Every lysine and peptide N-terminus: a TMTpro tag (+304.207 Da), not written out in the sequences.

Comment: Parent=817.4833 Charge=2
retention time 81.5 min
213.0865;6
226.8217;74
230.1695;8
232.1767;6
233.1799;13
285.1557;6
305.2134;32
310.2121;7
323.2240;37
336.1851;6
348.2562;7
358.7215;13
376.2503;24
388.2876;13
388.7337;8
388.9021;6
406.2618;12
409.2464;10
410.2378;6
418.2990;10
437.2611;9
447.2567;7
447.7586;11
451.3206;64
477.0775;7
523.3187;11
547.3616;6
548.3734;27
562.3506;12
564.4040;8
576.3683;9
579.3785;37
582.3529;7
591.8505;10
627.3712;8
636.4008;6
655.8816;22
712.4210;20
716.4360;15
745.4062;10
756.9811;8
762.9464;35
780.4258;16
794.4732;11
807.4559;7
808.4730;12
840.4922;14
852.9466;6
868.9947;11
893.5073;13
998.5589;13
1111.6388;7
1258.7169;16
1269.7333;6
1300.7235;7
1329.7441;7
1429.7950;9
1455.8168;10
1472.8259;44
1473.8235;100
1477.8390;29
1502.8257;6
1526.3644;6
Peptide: AFLGTPVILQDR (probable)
PTMs: only the fixed ones
Elemental formula: C69[13C]7H125N17[15N]2O20
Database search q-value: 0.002
Neutral mass: 1632.952 Da
Order not shown by the fragments: G4-T5, P6-R12
Peak identities: [(305.21, "cleaved tag"), (348.26, "a1"), (376.25, "b1"), (523.32, "b2"), (636.40, "b3"), (794.47, "b5"), (808.47, "precursor-H2O^2+"), (840.49, "y7"), (998.56, "y9"), (1111.64, "y10"), (1258.72, "y11")]

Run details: Digestion was done with trypsin. Instrument = Orbitrap Fusion Lumos.